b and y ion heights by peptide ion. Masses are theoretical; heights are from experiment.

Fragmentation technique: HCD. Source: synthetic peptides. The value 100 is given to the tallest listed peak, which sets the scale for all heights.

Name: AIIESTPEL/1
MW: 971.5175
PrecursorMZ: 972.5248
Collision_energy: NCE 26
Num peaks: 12
185.13 8 b2
261.14 1 y2
298.21 18 b3
358.20 100 y3
427.26 38 b4
459.24 24 y4
514.29 9 b5
546.28 6 y5
615.33 21 b6
675.32 5 y6
788.40 5 y7
841.43 4 b8

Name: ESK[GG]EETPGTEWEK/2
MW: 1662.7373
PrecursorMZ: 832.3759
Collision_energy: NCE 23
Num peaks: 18
147.11 5 y1
276.16 5 y2
459.22 16 b3
462.23 11 y3
588.26 7 b4
591.28 6 y4
717.30 9 b5
724.34 31 y11 2+
749.35 6 y6
767.85 9 y12 2+
818.35 28 b6
846.40 100 y7
947.45 31 y8
1076.49 30 y9
1202.52 6 b10
1205.53 31 y10
1388.60 4 b11
1517.64 4 b12

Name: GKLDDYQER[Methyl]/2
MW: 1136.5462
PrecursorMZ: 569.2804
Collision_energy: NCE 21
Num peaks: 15
186.12 58 b2
189.13 13 y1
299.21 16 b3
318.18 3 y2
414.23 17 b4
446.24 6 y3
476.72 7 y7 2+
529.26 30 b5
540.77 9 y8 2+
609.30 34 y4
692.33 3 b6
724.33 28 y5
839.35 55 y6
949.43 9 b8
952.44 100 y7

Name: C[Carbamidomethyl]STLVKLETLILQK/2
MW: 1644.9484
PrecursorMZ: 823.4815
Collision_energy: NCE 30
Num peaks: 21
147.11 55 y1
248.07 32 b2
275.17 52 y2
349.12 18 b3
388.26 77 y3
462.20 45 b4
501.34 18 y4
561.27 36 b5
629.86 11 b11 2+
699.95 11 y12 2+
715.47 15 y6
802.45 16 b7
844.51 18 y7
931.49 17 b8
957.60 63 y8
1032.54 15 b9
1085.69 100 y9
1145.62 37 b10
1184.76 56 y10
1258.71 49 b11
1371.79 14 b12

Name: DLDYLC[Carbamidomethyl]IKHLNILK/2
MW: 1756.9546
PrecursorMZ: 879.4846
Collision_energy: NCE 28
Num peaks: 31
147.11 25 y1
229.12 30 b2
260.20 51 y2
344.15 100 b3
373.28 16 y3
487.32 33 y4
507.21 48 b4
569.84 23 y9 2+
579.78 7 b9 2+
600.41 28 y5
620.29 27 b5
626.38 26 y10 2+
693.35 50 b11 2+
707.92 77 y11 2+
737.47 59 y6
749.89 42 b12 2+
765.43 34 y12 2+
780.32 18 b6
806.43 37 b13 2+
821.97 31 y13 2+
865.56 51 y7
893.41 14 b7
978.65 29 y8
1138.68 71 y9
1251.76 35 y10
1271.65 17 b10
1385.69 14 b11
1414.82 10 y11
1498.77 22 b12
1529.85 7 y12
1611.86 12 b13

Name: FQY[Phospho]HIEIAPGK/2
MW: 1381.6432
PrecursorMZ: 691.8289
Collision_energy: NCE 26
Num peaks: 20
147.11 7 y1
204.13 7 y2
276.13 9 b2
301.19 100 y3
372.22 34 y4
485.31 8 y5
519.16 8 b3
541.74 2 b8 2+
554.27 12 y9 2+
614.35 10 y6
618.29 6 y10 2+
656.22 8 b4
727.43 6 y7
769.31 13 b5
864.49 9 y8
898.35 19 b6
1011.43 33 b7
1082.47 74 b8
1107.52 15 y9
1236.54 3 b10